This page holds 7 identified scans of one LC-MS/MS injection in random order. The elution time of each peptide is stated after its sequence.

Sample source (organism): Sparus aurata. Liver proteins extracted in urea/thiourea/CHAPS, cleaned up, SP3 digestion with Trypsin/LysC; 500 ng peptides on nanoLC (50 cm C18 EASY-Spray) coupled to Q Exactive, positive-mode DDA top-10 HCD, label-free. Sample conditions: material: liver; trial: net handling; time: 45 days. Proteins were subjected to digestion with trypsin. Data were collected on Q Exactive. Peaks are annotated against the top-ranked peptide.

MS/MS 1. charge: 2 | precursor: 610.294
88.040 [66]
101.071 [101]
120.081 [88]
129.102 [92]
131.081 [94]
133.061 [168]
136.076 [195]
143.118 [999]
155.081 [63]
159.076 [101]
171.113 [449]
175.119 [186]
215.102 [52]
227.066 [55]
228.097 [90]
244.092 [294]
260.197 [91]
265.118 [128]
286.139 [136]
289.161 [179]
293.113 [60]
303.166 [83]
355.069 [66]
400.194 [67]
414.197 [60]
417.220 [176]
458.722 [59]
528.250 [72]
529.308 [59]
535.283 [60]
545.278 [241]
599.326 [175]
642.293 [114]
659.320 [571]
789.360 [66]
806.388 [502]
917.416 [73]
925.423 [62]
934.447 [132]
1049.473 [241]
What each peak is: 175.119 is y1, 289.161 is y2, 417.220 is y3, 545.278 is y4, 659.320 is y5, 806.388 is y6, 934.447 is y7, 1049.473 is y8, 171.113 is b2, 286.139 is b3, 414.197 is b4, 400.194 is y3-17, 528.250 is y4-17, 642.293 is y5-17, 789.360 is y6-17, 917.416 is y7-17, 143.118 is a2, 215.102 is int VD, 244.092 is int DQ, 88.040 is Imm-D, 101.071 is Imm-Q, 120.081 is Imm-F
Peptide candidates:
- AVDQFNQQNR	99%
Eluted at 23.0 min

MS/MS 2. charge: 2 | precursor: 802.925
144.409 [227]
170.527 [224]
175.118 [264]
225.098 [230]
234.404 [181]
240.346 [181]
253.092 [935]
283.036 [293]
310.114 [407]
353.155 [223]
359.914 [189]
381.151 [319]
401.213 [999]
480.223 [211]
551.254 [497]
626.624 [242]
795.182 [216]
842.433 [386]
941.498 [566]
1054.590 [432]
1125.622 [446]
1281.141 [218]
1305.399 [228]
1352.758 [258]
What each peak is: 175.118 is y1, 401.213 is y3, 842.433 is y7, 941.498 is y8, 1054.590 is y9, 1125.622 is y10, 1352.758 is y13, 253.092 is b2, 310.114 is b3, 381.151 is b4, 480.223 is b5, 551.254 is b6, 225.098 is a2, 353.155 is a4
Peptide candidates:
- DHGAVALVVVQDPER	99%
Eluted at 67.2 min

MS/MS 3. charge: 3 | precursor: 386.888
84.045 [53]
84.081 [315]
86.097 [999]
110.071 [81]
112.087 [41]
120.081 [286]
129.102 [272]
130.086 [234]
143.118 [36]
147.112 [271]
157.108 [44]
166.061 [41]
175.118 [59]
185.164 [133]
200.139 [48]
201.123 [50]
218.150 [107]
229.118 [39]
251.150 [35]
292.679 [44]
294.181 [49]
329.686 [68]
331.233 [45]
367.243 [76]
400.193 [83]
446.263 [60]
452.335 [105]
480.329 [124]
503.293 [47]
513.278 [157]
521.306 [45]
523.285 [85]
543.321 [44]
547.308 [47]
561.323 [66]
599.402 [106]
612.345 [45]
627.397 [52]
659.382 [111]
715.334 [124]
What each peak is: 147.112 is y1, 218.150 is y2, 331.233 is y3, 446.263 is y4, 547.308 is y5, 523.285 is y10(2+), 513.278 is b5, 612.345 is b6, 129.102 is y1-18, 130.086 is y1-17, 200.139 is y2-18, 201.123 is y2-17, 229.118 is int DL, 400.193 is int ARGD, 84.081 is Imm-K-17, 86.097 is Imm-L/I, 112.087 is Imm-R-17
Peptide candidates:
- IARGDVTDLAK	99%
Eluted at 29.0 min

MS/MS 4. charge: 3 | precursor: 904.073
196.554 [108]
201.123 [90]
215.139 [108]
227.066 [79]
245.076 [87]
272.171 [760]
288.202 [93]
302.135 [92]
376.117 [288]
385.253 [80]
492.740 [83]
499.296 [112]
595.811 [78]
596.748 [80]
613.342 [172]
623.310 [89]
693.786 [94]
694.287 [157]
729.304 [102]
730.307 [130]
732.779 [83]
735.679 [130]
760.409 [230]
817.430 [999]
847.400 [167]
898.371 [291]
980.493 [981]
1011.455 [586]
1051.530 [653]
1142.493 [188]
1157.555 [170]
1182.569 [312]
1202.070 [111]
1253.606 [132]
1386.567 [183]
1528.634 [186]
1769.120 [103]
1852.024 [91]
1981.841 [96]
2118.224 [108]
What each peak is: 272.171 is y2, 385.253 is y3, 499.296 is y4, 613.342 is y5, 760.409 is y6, 817.430 is y7, 980.493 is y8, 1051.530 is y9, 1182.569 is y10, 1253.606 is y11, 302.135 is b3, 623.310 is b6, 898.371 is b8, 1011.455 is b9, 1142.493 is b10, 1386.567 is b12, 693.786 is b12(2+), 729.304 is b13(2+), 1528.634 is b14, 227.066 is int ED-18, 245.076 is int ED, 376.117 is int MED, 694.287 is b12(2+) isotope
Peptide candidates:
- SDVIHAC[Carbamidomethyl]DIMEDAAMAYGFNNIPR	99%
Eluted at 141.8 min

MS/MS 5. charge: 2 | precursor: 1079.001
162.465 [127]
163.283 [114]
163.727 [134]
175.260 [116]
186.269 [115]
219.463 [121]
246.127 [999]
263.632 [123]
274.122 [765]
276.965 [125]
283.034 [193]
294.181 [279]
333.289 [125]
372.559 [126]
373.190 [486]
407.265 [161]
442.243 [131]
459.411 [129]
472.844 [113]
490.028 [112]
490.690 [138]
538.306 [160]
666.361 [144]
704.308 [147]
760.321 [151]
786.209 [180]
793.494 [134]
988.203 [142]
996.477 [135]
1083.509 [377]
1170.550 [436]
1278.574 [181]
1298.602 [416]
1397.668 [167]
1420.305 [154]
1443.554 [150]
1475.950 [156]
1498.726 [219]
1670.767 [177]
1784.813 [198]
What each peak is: 294.181 is y2, 407.265 is y3, 538.306 is y4, 666.361 is y5, 996.477 is y8, 1083.509 is y9, 1170.550 is y10, 1298.602 is y11, 1397.668 is y12, 1498.726 is y13, 1670.767 is y15, 1784.813 is y16, 274.122 is b2, 373.190 is b3, 760.321 is b7, 246.127 is a2
Peptide candidates:
- C[Carbamidomethyl]LVNGDTVQSSNTDQMIFK	99%
Eluted at 89.8 min

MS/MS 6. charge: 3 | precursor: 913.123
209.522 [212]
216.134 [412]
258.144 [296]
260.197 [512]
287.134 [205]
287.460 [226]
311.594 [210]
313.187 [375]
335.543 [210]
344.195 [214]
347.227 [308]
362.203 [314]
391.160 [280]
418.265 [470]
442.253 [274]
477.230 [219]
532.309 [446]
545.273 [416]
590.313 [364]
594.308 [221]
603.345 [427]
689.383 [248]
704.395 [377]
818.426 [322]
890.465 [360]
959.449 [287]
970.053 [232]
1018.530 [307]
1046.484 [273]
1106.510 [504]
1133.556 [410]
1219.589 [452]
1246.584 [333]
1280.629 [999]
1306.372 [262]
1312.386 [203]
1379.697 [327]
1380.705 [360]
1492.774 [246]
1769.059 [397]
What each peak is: 260.197 is y2, 347.227 is y3, 418.265 is y4, 532.309 is y5, 603.345 is y6, 704.395 is y7, 890.465 is y8, 1018.530 is y9, 1133.556 is y10, 1280.629 is y11, 1379.697 is y12, 1492.774 is y13, 258.144 is b3, 545.273 is b6, 959.449 is b10, 1046.484 is b11, 216.134 is int SK, 287.134 is int SAQ, 313.187 is int AQL, 391.160 is int FDQ, 1380.705 is y12 isotope
Peptide candidates:
- SLGMGVEDAVSAQLVFDQWTANASKL	99%
Eluted at 148.2 min

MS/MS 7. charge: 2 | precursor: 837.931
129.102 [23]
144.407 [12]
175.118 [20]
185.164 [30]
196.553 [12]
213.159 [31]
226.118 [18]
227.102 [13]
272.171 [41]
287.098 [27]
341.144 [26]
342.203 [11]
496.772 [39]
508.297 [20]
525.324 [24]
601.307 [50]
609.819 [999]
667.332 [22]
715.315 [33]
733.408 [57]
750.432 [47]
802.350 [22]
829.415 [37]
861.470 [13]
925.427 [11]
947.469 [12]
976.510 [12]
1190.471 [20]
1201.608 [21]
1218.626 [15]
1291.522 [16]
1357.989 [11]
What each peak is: 175.118 is y1, 272.171 is y2, 525.324 is y4, 750.432 is y6, 496.772 is y8(2+), 1218.626 is y10, 609.819 is y10(2+), 667.332 is y11(2+), 213.159 is b2, 342.203 is b3, 925.427 is b8, 508.297 is y4-17, 733.408 is y6-17, 861.470 is y7-17, 1201.608 is y10-17, 601.307 is y10-17(2+), 185.164 is a2, 829.415 is parent-17(2+), 226.118 is int QP, 227.102 is int PE, 341.144 is int PEN
Peptide candidates:
- VLEDPENQPQPRPR	99%
Eluted at 25.6 min